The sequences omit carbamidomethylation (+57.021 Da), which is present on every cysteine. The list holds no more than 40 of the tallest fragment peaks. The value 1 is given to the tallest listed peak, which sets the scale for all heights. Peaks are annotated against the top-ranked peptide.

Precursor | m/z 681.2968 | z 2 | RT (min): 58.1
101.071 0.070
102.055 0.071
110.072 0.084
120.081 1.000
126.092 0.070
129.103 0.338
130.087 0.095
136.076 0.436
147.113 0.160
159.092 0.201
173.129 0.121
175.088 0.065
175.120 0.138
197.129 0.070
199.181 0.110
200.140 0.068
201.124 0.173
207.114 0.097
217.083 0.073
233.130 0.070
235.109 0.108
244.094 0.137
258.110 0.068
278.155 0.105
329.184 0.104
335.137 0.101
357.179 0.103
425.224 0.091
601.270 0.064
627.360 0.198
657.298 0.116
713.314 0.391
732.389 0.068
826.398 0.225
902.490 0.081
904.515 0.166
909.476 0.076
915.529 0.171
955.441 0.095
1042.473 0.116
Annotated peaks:
120.081 → Imm-F
713.314 → y6
129.103 → y1-H2O
826.398 → y7
147.113 → y1
1042.473 → y9
278.155 → y2
130.087 → y1-NH3
955.441 → y8
425.224 → y3
102.055 → Imm-E
Candidate: GDFSEIGCAFMK
Assignment confidence: near certain, 99%
PTMs: only the fixed ones
Chemical formula: C59H88N14O19S2
Calculated monoisotopic mass: 1360.5792 Da
Matched intensity: 44%
Precursor neutral mass: 1360.579 Da

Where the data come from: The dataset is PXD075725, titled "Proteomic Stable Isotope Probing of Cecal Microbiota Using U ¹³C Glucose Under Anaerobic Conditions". Protein cleavage by trypsin. The instrument was Orbitrap Fusion Lumos, and the fragmentation method was HCD.